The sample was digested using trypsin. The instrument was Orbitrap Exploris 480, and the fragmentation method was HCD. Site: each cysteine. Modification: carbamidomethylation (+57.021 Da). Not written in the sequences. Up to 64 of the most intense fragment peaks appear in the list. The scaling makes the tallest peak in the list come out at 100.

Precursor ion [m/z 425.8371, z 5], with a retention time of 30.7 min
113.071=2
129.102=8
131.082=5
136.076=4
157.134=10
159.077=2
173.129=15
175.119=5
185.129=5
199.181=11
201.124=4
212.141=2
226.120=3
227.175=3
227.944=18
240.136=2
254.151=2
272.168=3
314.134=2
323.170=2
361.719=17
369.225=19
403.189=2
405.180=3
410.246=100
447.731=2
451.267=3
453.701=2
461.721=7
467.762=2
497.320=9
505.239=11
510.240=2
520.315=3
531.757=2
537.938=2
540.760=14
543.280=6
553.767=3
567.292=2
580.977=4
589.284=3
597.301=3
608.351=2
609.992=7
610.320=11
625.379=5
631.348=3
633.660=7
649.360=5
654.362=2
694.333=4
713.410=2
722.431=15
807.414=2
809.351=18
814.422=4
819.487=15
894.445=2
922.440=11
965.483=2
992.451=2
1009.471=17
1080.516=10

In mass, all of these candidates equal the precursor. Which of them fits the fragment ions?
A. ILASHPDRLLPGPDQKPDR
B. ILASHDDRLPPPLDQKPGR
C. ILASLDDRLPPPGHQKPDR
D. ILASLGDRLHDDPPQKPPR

Result: D, ILASLGDRLHDDPPQKPPR. Match counts for b and y ions: 5 for A, 6 for B, 7 for C and 15 for D.

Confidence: confident
Marked peaks: y_7^2 = 410.246 | y_3 = 369.225 | y_6^2 = 361.719 | y_6 = 722.431 | int(SL-CO) = 173.129 | y_7 = 819.487 | a_2 = 199.181 | int(LA-CO) = 157.134 | y_4 = 497.320 | y_16^3 = 609.992 | y_17^3 = 633.660 | y_14^3 = 543.280 | y_5 = 625.379 | int(LA) = 185.129 | y_1 = 175.119 | int(AS-CO) = 131.082 | y_15^3 = 580.977 | int(SL) = 201.124 | y_14^2 = 814.422 | b_2 = 227.175 | int(PQ) = 226.120 | int(PPQK) = 451.267 | int(PPQ) = 323.170 | y_8^2 = 467.762 | int(AS) = 159.077 | y_5-NH3 = 608.351